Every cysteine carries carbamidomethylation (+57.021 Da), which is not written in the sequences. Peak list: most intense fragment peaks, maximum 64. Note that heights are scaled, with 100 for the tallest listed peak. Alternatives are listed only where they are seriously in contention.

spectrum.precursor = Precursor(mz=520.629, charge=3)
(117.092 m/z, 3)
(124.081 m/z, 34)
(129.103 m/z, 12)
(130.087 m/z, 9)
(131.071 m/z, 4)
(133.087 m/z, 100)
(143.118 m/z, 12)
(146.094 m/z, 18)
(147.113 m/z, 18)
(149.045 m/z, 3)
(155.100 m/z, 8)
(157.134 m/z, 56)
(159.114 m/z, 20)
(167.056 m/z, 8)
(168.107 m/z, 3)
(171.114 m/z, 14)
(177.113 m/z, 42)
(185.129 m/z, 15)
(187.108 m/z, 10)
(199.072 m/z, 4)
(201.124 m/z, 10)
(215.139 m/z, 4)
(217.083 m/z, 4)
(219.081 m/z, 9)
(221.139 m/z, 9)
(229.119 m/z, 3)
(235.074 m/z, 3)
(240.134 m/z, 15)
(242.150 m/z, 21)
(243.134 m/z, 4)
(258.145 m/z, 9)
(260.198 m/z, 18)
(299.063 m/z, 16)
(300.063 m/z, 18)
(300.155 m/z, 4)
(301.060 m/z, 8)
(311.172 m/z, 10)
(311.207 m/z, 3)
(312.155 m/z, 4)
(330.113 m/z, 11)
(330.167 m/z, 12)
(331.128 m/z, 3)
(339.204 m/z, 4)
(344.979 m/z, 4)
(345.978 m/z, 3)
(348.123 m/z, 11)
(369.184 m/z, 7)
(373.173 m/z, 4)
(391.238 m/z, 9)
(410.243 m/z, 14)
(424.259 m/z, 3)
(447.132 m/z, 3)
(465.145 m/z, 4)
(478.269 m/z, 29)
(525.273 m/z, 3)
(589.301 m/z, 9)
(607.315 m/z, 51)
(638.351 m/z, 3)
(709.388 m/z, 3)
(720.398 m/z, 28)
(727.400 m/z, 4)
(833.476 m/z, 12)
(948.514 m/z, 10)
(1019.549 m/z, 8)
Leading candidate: AIGLSVADLIESMLK (0.99)
PTMs: none
Molecular formula: C69H122N16O22S
Explained intensity: 47%
Order not shown by the fragments: A1-I2, L4-V6
Fragment assignments:
* 129.103 = y1-H2O
* 130.087 = y1-NH3
* 147.113 = y1
* 157.134 = a2
* 185.129 = b2
* 240.134 = int GLS-H2O
* 242.150 = b3
* 258.145 = int GLS
* 260.198 = y2
* 300.155 = int ADL
* 312.155 = int IES-H2O
* 330.113 = int ESM-H2O
* 330.167 = int IES
* 348.123 = int ESM
* 373.173 = int SVAD
* 391.238 = y3
* 424.259 = b5-H2O
* 478.269 = y4
* 589.301 = y5-H2O
* 607.315 = y5
* 709.388 = b8-H2O
* 720.398 = y6
* 727.400 = b8
* 833.476 = y7
* 948.514 = y8
* 1019.549 = y9

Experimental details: The origin of the sample is Homo sapiens. The sample: material: cultured colon cancer cells; method: Q Exactive LC-MS/MS. Fragmented using HCD.